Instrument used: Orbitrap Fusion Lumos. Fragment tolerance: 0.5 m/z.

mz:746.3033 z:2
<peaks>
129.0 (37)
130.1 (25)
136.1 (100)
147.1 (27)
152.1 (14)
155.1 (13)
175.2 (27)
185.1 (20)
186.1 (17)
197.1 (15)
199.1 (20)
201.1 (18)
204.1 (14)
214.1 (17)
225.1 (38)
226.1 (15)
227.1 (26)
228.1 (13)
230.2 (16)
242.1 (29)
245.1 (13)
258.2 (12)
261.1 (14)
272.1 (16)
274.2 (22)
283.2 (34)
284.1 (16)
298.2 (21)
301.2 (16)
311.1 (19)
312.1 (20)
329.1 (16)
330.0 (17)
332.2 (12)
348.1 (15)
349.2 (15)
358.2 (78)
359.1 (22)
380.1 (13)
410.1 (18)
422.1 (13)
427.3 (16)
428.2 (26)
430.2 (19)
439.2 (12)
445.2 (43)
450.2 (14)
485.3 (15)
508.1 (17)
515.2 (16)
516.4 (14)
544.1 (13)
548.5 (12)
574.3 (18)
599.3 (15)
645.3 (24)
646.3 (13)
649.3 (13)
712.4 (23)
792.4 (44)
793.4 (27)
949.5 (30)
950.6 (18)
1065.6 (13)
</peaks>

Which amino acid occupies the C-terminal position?
Lysine (K).

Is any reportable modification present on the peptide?
Yes, modified as follows: phosphorylation on S2.

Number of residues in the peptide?
Length: 15 residues.

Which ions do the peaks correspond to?
147.1 → y(1)
204.1 → y(2)
261.1 → y(3)
358.2 → y(4)
445.2 → y(5)
574.3 → y(6)
645.3 → y(7)
792.4 → y(8)
1065.6 → y(11)
283.2 → b(2)
129.0 → y(1)-H2O
185.1 → b(2)-H3PO4
242.1 → b(3)-H3PO4
329.1 → b(4)-H3PO4
312.1 → a(3)
427.3 → y(5)-H2O or b(4)
359.1 → y(4)+i
646.3 → y(7)+i
793.4 → y(8)+i

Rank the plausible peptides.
{"DS(+79.97)GSSSVFAESPGGK": "very likely"}

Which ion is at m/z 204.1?
The signal at m/z 204.1 is annotated y(2): the last 2 residues (GK), charge 1+.